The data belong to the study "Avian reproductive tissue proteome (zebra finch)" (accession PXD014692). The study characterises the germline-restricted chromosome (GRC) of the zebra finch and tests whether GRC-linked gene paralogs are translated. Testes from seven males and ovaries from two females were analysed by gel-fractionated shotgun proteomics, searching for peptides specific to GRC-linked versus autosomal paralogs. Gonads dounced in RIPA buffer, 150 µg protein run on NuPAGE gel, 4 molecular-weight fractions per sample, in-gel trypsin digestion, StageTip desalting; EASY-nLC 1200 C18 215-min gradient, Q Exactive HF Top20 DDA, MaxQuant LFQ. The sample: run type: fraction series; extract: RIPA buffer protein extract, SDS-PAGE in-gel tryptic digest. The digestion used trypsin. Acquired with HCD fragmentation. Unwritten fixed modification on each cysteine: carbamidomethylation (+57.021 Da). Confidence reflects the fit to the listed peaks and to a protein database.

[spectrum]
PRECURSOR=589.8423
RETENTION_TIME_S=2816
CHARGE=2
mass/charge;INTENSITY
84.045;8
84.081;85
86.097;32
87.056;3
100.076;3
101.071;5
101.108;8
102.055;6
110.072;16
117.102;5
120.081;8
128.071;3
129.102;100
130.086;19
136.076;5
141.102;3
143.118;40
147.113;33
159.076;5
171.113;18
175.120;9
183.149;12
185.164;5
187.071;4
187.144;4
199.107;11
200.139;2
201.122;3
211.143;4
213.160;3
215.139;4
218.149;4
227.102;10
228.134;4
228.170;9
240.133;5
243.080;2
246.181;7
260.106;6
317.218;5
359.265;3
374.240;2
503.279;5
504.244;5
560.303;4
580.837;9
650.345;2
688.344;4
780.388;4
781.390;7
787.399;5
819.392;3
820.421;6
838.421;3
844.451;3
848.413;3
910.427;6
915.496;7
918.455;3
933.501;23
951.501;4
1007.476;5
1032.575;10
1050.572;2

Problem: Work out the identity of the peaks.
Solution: 147.11 y1 +K; 246.18 y2 +V; 317.22 y3 +A; 503.28 y5 +GE; 650.35 y6 +F; 838.42 y8 +TS; 951.50 y9 +L; 1050.57 y10 +V; 228.17 b2 +KV; 933.50 b9; 1032.58 b10 +V; 129.10 y1-H2O; 130.09 y1-NH3; 820.42 y8-H2O; 211.14 b2-NH3; 844.45 b8-H2O; 915.50 b9-H2O; 101.11 a1; 580.84 precursor-H2O 2+; 84.05 imm E-H2O; 84.08 imm K-NH3; 86.10 imm L/I; 102.06 imm E; 120.08 imm F

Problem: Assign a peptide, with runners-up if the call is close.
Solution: KVLTSFGEAVK
Match probability: 99%

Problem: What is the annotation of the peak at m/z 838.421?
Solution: m/z 838.421 corresponds to y8, i.e. the last 8 residues (TSFGEAVK), charge 1+.